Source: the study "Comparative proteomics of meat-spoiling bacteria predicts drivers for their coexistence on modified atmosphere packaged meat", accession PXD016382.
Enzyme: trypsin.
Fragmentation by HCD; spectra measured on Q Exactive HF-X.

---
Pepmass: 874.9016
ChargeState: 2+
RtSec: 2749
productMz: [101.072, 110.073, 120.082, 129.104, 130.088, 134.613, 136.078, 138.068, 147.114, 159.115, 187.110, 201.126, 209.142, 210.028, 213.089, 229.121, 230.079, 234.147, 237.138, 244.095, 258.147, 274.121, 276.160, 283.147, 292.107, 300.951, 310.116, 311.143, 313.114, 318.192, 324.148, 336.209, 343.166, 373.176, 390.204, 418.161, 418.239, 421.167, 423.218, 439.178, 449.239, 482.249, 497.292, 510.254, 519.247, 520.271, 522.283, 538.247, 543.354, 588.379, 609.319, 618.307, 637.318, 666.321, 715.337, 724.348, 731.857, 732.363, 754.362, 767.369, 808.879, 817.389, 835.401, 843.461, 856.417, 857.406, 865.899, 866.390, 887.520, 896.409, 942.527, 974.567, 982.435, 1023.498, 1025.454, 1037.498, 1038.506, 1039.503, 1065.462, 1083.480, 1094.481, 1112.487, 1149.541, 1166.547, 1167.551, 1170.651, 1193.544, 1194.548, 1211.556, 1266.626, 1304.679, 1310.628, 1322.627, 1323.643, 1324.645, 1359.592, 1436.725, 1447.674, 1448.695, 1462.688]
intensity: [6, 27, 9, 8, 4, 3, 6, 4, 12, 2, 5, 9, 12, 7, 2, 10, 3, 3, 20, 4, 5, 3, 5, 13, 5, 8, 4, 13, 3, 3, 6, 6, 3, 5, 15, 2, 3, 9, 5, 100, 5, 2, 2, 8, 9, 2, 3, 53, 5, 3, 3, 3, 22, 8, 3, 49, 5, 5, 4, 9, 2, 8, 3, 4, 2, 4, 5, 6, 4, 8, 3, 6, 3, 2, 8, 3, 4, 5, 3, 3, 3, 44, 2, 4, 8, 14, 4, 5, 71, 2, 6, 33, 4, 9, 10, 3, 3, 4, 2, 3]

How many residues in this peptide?
The peptide has 14 residues.

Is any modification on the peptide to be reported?
Modifications to report: none.

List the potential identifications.
DWHVVSEETFENEK (prob. 99%)

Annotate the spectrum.
110.073	immonium H
120.082	immonium F
129.104	y1-18
130.088	y1-17
147.114	y1
159.115	internal VS-28
187.110	internal VS
209.142	internal HV-28
237.138	internal HV
244.095	internal EN
258.147	y2-18
274.121	a2
276.160	y2
324.148	internal WH
336.209	internal HVV
373.176	y3-17
390.204	y3
421.167	b3-18
423.218	internal WHV
439.178	b3
510.254	a4
519.247	y4
538.247	b4
609.319	a5
637.318	b5
666.321	y5
715.337	y12-18^2+
724.348	b6
767.369	y6
808.879	y13-17^2+
817.389	y13^2+
865.899	p-18^2+
866.390	p-17^2+
896.409	y7
982.435	b8
1025.454	y8
1065.462	b9-18
1083.480	b9
1094.481	y9-18
1112.487	y9
1193.544	y10-18
1194.548	y10-18 isotope
1211.556	y10
1310.628	y11
1359.592	b11
1447.674	y12

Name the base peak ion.
The peak at m/z 439.178 is assigned to b3, which represents the first 3 residues (DWH), charge 1+.

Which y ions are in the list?
y1, y2, y3, y4, y5, y6, y7, y8, y9, y10, y11, y12 and y13.

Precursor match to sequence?
Calc. m/z 874.8917, error +11.3 ppm.

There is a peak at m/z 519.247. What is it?
What appears at m/z 519.247 is y4, namely the last 4 residues (ENEK), charge 1+.